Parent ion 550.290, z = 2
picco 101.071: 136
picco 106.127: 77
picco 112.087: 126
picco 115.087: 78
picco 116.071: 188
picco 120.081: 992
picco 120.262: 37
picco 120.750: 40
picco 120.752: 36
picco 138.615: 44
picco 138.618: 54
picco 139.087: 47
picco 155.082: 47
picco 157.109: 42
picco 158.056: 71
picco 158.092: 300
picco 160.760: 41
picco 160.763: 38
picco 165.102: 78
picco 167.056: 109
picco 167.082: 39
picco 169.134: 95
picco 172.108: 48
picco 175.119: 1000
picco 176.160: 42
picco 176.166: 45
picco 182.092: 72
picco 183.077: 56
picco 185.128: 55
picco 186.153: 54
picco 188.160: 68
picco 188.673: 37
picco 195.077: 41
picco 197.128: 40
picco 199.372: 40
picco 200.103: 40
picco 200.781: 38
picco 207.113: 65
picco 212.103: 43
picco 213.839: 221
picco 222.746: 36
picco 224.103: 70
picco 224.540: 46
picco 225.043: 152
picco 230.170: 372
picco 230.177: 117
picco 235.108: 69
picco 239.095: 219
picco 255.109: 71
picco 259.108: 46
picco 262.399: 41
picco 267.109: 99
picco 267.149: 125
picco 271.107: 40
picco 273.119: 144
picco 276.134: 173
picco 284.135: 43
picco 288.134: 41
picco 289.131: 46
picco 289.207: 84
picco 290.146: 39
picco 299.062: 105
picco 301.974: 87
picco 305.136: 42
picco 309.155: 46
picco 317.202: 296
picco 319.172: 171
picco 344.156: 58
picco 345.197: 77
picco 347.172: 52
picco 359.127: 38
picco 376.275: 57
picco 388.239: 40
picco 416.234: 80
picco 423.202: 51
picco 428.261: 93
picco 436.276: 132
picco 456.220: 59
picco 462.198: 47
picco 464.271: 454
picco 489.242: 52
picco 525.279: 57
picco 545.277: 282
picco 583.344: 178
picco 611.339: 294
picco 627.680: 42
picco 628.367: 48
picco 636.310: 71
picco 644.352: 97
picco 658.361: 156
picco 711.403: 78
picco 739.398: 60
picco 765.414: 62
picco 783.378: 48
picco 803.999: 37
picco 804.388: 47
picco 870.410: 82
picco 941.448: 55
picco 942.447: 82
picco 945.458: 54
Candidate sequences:
* (+229.16)-SFFQADR (0.99)
Mods: a TMT 6/10/11-plex tag on the N-terminus; Molecular formula: C47[13C]4H75N12[15N]O14; Monoisotopic mass: 1098.5661 Da; Measured neutral mass: 1098.565 Da; Order taken from the database: none
Assignments: 101.07 (immonium Q) | 112.09 (immonium R-17) | 120.08 (immonium F) | 157.11 (y1-18) | 158.09 (y1-17) | 175.12 (y1) | 230.17 (intact tag) | 273.12 (y2-17) | 289.21 (a1) | 290.15 (y2) | 317.20 (b1) | 344.16 (y3-17) | 347.17 (int FQA) | 423.20 (int FFQ) | 436.28 (a2) | 462.20 (int FQAD) | 464.27 (b2) | 489.24 (y4) | 583.34 (a3) | 611.34 (b3) | 636.31 (y5) | 711.40 (a4) | 739.40 (b4) | 783.38 (y6)

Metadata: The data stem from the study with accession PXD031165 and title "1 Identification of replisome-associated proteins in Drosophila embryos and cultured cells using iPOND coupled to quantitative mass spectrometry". Sample organism: Drosophila melanogaster. Experimental condition: material: whole embryos; time: 3-5 h after egg laying (post-MZT); extract: iPOND streptavidin pull-down of EdU-labelled nascent chromatin; multiplexed conditions: EdU pulse and thymidine chase replicates. The digest was prepared with trypsin. Fragmentation mode: HCD.